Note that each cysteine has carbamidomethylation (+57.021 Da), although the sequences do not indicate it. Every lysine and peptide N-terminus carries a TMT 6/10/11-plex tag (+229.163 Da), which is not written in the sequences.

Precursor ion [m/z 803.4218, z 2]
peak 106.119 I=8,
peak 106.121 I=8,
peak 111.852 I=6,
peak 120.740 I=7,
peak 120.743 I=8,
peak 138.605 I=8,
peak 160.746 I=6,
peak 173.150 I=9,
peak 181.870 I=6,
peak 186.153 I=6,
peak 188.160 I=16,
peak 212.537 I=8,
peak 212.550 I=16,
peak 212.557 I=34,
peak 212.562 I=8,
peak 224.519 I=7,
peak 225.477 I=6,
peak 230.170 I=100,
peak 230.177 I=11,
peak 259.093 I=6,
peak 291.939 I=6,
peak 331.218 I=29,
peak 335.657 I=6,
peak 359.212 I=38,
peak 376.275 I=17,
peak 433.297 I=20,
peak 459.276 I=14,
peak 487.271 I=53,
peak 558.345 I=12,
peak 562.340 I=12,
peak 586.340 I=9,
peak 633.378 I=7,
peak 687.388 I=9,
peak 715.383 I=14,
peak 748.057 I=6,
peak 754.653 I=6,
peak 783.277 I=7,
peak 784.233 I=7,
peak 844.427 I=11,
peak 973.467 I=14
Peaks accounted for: 230.170 whole tag | 259.093 EE internal | 331.218 a1+ | 359.212 b1+ | 376.275 y1+ | 433.297 y2+ | 459.276 a2+ | 487.271 b2+ | 558.345 a3+ | 562.340 y3+ | 586.340 b3+ | 633.378 y4+ | 687.388 a4+ | 715.383 b4+ | 844.427 b5+ | 973.467 b6+
First choice: EQVEEEAEGK, very high, 99%
PTMs: only the fixed ones
Chemical formula: C62[13C]8H114N14[15N]2O26
Theoretical neutral mass: 1604.8299 Da
Matched intensity: 63%
Bonds covered: 9 of 9
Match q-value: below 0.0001
Observed mass: 1604.829 Da

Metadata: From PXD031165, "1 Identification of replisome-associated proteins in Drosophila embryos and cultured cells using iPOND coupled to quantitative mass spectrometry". Origin (species): Drosophila melanogaster. Proteolysis was carried out with trypsin. For these spectra the fragmentation method was HCD.